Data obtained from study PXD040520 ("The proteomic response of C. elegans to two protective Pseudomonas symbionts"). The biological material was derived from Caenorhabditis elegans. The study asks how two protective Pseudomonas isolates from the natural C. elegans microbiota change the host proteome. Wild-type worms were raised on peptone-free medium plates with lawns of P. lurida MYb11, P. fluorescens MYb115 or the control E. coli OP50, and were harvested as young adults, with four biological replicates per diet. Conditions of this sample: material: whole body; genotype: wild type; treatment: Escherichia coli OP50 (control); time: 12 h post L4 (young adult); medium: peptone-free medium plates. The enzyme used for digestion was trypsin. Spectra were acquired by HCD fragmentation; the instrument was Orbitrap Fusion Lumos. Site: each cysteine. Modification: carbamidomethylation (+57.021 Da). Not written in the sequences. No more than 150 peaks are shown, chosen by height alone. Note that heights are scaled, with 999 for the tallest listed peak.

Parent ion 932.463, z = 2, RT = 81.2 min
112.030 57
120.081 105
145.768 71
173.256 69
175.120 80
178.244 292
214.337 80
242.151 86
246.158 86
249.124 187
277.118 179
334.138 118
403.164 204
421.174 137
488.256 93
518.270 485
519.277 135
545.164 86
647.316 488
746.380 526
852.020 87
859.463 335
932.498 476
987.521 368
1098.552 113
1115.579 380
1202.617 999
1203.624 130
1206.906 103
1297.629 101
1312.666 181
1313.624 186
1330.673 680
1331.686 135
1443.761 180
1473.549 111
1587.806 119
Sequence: FEGSLQSQQLVEGQSAR [99%]
Matched intensity: 78%
Bonds covered: 13 of 16
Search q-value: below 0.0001
Organism: Caenorhabditis elegans
Measured neutral mass: 1862.911 Da
Matched peaks: 120.08 = imm. F | 175.12 = y1 | 242.15 = int LQ | 246.16 = y2 | 249.12 = a2 | 277.12 = b2 | 334.14 = b3 | 403.16 = b4-H2O | 421.17 = b4 | 518.27 = y5 | 519.28 = y5 iso1 | 647.32 = y6 | 746.38 = y7 | 859.46 = y8 | 987.52 = y9 | 1098.55 = y10-NH3 | 1115.58 = y10 | 1202.62 = y11 | 1203.62 = y11 iso1 | 1312.67 = y12-H2O | 1330.67 = y12 | 1331.69 = y12 iso1 | 1443.76 = y13 | 1587.81 = y15